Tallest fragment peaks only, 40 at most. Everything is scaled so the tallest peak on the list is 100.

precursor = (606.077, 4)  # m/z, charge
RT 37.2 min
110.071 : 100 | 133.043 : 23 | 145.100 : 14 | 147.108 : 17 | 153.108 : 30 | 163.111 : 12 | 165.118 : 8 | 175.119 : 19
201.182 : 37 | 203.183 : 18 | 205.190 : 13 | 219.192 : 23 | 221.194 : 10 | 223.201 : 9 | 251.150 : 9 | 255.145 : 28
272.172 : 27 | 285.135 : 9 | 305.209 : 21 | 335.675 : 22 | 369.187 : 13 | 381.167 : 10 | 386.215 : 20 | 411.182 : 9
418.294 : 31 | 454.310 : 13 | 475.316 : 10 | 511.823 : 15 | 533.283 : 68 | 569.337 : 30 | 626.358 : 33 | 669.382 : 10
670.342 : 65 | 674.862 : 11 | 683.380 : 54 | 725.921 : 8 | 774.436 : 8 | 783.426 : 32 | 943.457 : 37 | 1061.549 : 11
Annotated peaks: 110.07 immonium H, 133.04 immonium C(cam), 175.12 y1+, 251.15 int. LH, 255.15 y2-NH3+, 272.17 y2+, 285.14 int. HF, 335.68 y5++, 369.19 y3-NH3+, 386.22 y3+, 411.18 int. C[Carbamidomethyl]LH, 418.29 b1+, 454.31 b3++, 475.32 b2+, 511.82 b4++, 533.28 y4+, 569.34 b5++, 626.36 b6++, 670.34 y5+, 674.86 b7-NH3++, 683.38 b7++, 783.43 y6+, 943.46 y7+
Proposed peptide: [iTRAQ8plex]-LGK[iTRAQ8plex]DDNNLC[Carbamidomethyl]LHFNPR
Reliability: confident
Modifications: an iTRAQ 8-plex tag on the N-terminus, an iTRAQ 8-plex tag on K3 and carbamidomethylation on C9
Monoisotopic mass: 2420.2844 Da
Share of listed intensity explained: 72%
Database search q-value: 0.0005
Order not fixed by the main ion series: none

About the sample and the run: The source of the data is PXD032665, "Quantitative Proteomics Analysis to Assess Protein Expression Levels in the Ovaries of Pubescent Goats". The sample material stems from Capra hircus. Experimental condition: strain: Anhui white goat; material: ovary; itraq mix: prepubertal and pubertal ovaries. enzyme=trypsin. Data were collected on Q Exactive HF.